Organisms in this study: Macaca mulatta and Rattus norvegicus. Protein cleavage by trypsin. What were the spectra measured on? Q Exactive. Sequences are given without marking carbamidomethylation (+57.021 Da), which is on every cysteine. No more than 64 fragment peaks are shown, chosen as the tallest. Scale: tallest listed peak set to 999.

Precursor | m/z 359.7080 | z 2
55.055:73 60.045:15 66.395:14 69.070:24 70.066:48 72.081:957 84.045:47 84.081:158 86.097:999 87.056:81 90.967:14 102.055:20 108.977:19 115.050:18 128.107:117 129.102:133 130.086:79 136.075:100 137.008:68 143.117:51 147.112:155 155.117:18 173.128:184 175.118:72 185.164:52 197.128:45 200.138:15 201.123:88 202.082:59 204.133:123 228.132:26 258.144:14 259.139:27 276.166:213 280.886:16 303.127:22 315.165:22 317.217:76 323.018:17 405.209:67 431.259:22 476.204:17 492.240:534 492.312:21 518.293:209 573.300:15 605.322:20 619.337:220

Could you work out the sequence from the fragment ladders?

The precursor ion at m/z 359.7080 carries charge 2+, so its neutral mass is 717.401 Da.

y series, read from the C-terminus, starting from water plus a proton (19.018):
y1 147.112: +128.094 = K
y2 204.133: +57.021 = G
y3 317.217: +113.084 = L/I
y4 431.259: +114.042 = N
y5 518.293: +87.034 = S
y6 619.337: +101.044 = T
From the end of the y ladder to the whole peptide (MH+): 99.07 = V

The matched peptide reads VTSNLGK and has a calculated mass of 717.402 Da. Telling L from I takes more than these masses.

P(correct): 0.99
Assignments: 60.045 [immonium S]; 72.081 [immonium V]; 84.081 [immonium K-NH3]; 86.097 [immonium L/I]; 87.056 [immonium N]; 129.102 [y(1)-H2O]; 130.086 [y(1)-NH3]; 147.112 [y(1)]; 173.128 [a(2)]; 200.138 [internal NL-CO]; 201.123 [b(2)]; 202.082 [internal SN]; 204.133 [y(2)]; 228.132 [internal NL]; 303.127 [internal TSN]; 315.165 [internal SNL]; 317.217 [y(3)]; 431.259 [y(4)]; 518.293 [y(5)]; 619.337 [y(6)]